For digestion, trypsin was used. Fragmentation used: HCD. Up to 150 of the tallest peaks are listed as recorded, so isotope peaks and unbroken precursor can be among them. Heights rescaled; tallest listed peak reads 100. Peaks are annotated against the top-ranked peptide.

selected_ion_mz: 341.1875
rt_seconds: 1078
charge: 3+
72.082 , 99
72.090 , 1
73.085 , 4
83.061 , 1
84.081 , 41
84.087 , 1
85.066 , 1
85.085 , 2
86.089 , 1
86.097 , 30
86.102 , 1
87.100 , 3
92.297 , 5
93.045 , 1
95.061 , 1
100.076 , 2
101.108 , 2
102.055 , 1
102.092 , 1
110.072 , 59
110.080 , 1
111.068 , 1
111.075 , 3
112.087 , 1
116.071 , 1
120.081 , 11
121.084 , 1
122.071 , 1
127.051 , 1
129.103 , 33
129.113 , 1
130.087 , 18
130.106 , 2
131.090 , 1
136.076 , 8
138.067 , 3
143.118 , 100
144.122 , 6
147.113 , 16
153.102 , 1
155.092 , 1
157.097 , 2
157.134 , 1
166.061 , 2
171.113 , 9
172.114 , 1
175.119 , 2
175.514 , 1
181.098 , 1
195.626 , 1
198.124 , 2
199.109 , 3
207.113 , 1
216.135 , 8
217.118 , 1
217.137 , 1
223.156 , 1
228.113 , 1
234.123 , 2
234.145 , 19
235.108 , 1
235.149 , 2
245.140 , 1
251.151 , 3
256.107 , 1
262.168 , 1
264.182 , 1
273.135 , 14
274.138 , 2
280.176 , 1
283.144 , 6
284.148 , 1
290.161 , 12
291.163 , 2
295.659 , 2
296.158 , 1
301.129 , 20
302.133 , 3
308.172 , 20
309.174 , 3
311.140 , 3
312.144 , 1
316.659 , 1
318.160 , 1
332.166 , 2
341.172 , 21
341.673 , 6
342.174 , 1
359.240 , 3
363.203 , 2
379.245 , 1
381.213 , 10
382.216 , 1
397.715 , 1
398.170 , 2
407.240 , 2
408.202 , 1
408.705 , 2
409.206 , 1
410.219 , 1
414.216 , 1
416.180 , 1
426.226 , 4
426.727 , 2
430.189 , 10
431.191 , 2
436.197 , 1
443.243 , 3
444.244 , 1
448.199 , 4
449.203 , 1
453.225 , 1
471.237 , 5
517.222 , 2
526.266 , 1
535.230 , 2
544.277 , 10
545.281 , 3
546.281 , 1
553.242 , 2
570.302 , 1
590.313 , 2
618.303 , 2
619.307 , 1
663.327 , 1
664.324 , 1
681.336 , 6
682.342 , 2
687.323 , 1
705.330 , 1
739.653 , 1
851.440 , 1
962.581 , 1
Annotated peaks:
- 147.11: y1
- 234.15: y2
- 381.21: y3
- 544.28: y4
- 681.34: y5
- 397.72: y6 2+
- 851.44: y7
- 426.23: y7 2+
- 171.11: b2
- 129.10: y1-H2O
- 130.09: y1-NH3
- 216.14: y2-H2O
- 217.12: y2-NH3
- 363.20: y3-H2O
- 526.27: y4-H2O
- 663.33: y5-H2O
- 332.17: y5-H2O 2+
- 153.10: b2-H2O
- 143.12: a2
- 157.10: VG internal
- 207.11: FS-CO internal
- 223.16: LH-CO internal
- 235.11: FS internal
- 251.15: LH internal
- 273.14: HY-CO internal
- 283.14: YF-CO internal
- 301.13: HY internal
- 308.17: GLH internal
- 311.14: YF internal
- 398.17: YFS internal
- 407.24: VGLH internal
- 414.22: LHY internal
- 448.20: HYF internal
- 471.24: GLHY internal
- 535.23: HYFS internal
- 72.08: imm. V
- 84.08: imm. K-NH3
- 86.10: imm. L/I
- 101.11: imm. K
- 110.07: imm. H
- 120.08: imm. F
- 136.08: imm. Y
- 73.09: imm. V isotope
- 85.09: imm. K-NH3 isotope
- 86.09: imm. K-NH3 2nd isotope
- 87.10: imm. L/I isotope
- 111.08: imm. H isotope
- 121.08: imm. F isotope
- 130.11: y1-H2O isotope
- 131.09: y1-NH3 isotope
- 144.12: a2 isotope
- 172.11: b2 isotope
- 217.14: y2-H2O isotope
- 235.15: y2 isotope
- 274.14: HY-CO internal isotope
- 284.15: YF-CO internal isotope
- 302.13: HY internal isotope
- 309.17: GLH internal isotope
- 312.14: YF internal isotope
- 382.22: y3 isotope
- 426.73: y7 2+ isotope
- 449.20: HYF internal isotope
- 545.28: y4 isotope
- 546.28: y4 2nd isotope
- 664.32: y5-H2O isotope
- 682.34: y5 isotope
Candidates, best first:
1. AVGLHYFSK	high, 99%
Modifications: none | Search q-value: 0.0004 | Residues whose order the peaks leave open: A1-V2